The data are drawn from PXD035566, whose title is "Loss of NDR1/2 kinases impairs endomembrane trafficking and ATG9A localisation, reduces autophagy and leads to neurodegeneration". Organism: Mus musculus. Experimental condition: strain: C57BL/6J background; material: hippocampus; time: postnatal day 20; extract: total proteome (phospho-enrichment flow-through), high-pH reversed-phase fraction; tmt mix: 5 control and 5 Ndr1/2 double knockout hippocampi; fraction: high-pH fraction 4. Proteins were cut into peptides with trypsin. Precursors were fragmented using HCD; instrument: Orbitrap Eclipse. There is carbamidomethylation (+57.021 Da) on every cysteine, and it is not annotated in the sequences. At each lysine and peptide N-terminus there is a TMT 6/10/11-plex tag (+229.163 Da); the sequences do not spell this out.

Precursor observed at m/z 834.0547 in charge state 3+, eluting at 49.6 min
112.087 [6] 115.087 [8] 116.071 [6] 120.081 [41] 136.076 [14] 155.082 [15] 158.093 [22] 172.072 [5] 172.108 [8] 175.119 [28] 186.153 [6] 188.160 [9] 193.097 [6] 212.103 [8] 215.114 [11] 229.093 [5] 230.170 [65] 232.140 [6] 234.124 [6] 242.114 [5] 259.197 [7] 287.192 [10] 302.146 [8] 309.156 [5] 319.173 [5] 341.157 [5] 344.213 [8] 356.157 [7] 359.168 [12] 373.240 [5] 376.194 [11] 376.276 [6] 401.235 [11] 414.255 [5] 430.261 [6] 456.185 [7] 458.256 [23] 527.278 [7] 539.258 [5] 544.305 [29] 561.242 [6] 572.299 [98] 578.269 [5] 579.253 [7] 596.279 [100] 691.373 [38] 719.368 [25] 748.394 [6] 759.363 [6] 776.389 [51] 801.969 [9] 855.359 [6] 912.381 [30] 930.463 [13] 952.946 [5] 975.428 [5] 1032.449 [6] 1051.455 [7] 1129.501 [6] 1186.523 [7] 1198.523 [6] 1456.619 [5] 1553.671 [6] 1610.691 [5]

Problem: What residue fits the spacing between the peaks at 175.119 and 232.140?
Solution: The peaks are 57.021 apart, matching glycine (G) with residue mass 57.021.

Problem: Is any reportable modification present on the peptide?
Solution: No, none to report.

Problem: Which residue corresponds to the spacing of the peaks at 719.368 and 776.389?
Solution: The spacing of 57.021 matches glycine (G), whose residue mass is 57.021.

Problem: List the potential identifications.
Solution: GGGGNFGPGPGSNFRGGSDGYGSGR
Assignment confidence: almost certain
Could also be: none close

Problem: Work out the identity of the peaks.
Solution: 112.087 R-NH3 immonium, 120.081 F immonium, 136.076 Y immonium, 155.082 internal GP, 158.093 y1-NH3, 172.072 internal GN, 175.119 y1, 212.103 internal GPG, 215.114 y2-NH3, 229.093 internal GGN, 230.170 intact tag, 232.140 y2, 242.114 internal PGS, 259.197 a1, 287.192 b1, 302.146 y3-NH3, 309.156 internal GPGP, 319.173 y3, 344.213 b2, 356.157 y7++, 359.168 y4-NH3, 373.240 a3, 376.194 y4, 401.235 b3, 430.261 a4, 458.256 b4, 539.258 y5, 544.305 a5, 572.299 b5, 578.269 y6-H2O, 579.253 y6-NH3, 596.279 y6, 691.373 a6, 719.368 b6, 748.394 a7, 759.363 b7-NH3, 776.389 b7, 855.359 y9, 912.381 y10, 930.463 b9, 952.946 b19++, 1051.455 y11-NH3, 1198.523 y12-NH3, 1456.619 y15-NH3, 1553.671 y16-NH3, 1610.691 y17-NH3

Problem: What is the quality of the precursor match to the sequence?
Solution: Computed m/z 834.0566, giving -2.2 ppm error.

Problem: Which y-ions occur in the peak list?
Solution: y1, y2, y3, y4, y5, y6, y7, y9 and y10.

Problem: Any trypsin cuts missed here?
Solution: The number of missed sites is 1: after R15.